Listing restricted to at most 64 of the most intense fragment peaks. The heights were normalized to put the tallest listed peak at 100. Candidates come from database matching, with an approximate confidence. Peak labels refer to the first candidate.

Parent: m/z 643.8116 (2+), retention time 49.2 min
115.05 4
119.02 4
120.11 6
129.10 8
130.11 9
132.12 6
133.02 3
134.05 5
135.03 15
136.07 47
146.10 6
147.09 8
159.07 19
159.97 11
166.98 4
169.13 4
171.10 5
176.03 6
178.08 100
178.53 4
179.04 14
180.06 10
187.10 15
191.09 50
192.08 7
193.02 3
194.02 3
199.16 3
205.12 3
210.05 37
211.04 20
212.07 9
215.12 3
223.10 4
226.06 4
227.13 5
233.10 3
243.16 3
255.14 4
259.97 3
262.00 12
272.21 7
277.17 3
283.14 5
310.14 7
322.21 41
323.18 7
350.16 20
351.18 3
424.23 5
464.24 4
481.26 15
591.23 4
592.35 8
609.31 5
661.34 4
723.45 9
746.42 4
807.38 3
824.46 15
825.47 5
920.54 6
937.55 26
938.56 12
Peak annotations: 147.09 = y1 +K, 310.14 = y2 +Y, 424.23 = y3 +N, 481.26 = y4 +G, 609.31 = y5 +Q, 723.45 = y6 +N, 824.46 = y7 +T, 937.55 = y8 +L, 350.16 = b2 +YW, 129.10 = y1-H2O, 130.11 = y1-NH3, 464.24 = y4-NH3, 592.35 = y5-NH3, 807.38 = y7-NH3, 920.54 = y8-NH3, 661.34 = b5-NH3, 322.21 = a2, 159.07 = W immonium, 351.18 = b2 M+1, 825.47 = y7 M+1, 938.56 = y8 M+1
Proposed peptide: YWLTNQGNYK, very strong, 99%
Molecular formula: C60H83N15O17
Calculated monoisotopic mass: 1285.6091 Da
Precursor error: -0.4 ppm
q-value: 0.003
Neutral mass: 1285.609 Da
Peptide ends: one end was not made by the enzyme
Residues the ladder does not order: Y1-W2

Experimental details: The digestion used trypsin. Peptides were fragmented with HCD. MS2 resolution: low (0.5 m/z tolerance).